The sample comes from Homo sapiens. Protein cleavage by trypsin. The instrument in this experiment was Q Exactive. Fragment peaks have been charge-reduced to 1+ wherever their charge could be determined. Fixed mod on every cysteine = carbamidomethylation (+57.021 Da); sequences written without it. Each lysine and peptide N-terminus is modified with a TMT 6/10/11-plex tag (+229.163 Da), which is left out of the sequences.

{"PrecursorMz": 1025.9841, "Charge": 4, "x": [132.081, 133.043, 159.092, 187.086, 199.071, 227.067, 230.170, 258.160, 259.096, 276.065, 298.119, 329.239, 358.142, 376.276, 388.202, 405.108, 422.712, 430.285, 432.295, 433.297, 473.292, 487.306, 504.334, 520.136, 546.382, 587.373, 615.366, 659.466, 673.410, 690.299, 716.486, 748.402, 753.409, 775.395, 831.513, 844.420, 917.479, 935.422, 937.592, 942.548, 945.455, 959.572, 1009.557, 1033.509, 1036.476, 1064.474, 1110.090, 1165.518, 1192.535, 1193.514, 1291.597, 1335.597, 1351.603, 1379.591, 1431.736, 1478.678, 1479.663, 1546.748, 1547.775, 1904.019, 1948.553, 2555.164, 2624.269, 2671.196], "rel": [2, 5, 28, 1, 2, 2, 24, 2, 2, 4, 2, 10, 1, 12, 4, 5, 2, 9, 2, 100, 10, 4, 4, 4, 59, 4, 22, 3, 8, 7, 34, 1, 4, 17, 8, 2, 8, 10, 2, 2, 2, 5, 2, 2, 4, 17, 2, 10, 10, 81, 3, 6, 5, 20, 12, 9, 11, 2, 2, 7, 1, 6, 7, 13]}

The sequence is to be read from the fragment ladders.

For the precursor at m/z 1025.9841 in charge state 4+, the neutral mass is 4099.907 Da.

y series, read from the C-terminus, starting from water plus a proton (19.018):
y1 376.276: +357.258 = K(+229.16)
y2 433.297: +57.021 = G
y3 546.382: +113.085 = L/I
y4 659.466: +113.084 = L/I
y5 716.486: +57.020 = G
y6 831.513: +115.027 = D
y7 959.572: +128.059 = Q
y? 1431.736: +472.164 = an unassigned stretch
y? 1546.748: +115.012 = D
y? 1904.019: +357.271 = K(+229.16)
The gap from the last y ion to the whole peptide (MH+) is 2196.90, which corresponds to an unassigned stretch

In the b series, reading runs from the N-terminus and begins at a proton (1.007):
b1 329.239: +328.232 = V with the terminal +229.16
b2 430.285: +101.046 = T
b3 487.306: +57.021 = G
b4 615.366: +128.060 = Q
b5 775.395: +160.029 = C(+57.02)
b6 935.422: +160.027 = C(+57.02)
b7 1064.474: +129.052 = E
b8 1193.514: +129.040 = E
b9 1379.591: +186.077 = W
b? 2555.164: +1175.573 = an unassigned stretch

Given the precursor mass, the b ion at 1379.591 and the y ion at 1904.019 break bonds that are 818.31 apart: an unassigned stretch

From these steps alone: VTGQCCEEW{818.31}KD{472.164}QDGLLGK. L is written for L/I.

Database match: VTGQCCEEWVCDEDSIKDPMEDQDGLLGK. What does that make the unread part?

The gap of 818.31 is VC(+57.02)DEDSI, calculated 818.312.
The gap of 472.164 is PMED, calculated 472.163.
Peptide mass: 4099.909 Da (calculated).

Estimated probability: 0.99
Explained peaks:
133.043,immonium C(cam)
159.092,immonium W
230.170,cleaved tag
276.065,internal-CD
329.239,b1
358.142,internal-PME
376.276,y1
405.108,internal-CDE
430.285,b2
433.297,y2
473.292,internal-KD
487.306,b3
520.136,internal-CDED
546.382,y3
587.373,a4
615.366,b4
659.466,y4
673.410,internal-DSIK
716.486,y5
775.395,b5
831.513,y6
935.422,b6
942.548,y7-NH3
959.572,y7
1036.476,a7
1064.474,b7
1110.090,y16++
1165.518,a8
1193.514,b8
1335.597,b18++
1351.603,a9
1379.591,b9
1431.736,y11
1546.748,y12
1904.019,y13
2555.164,b17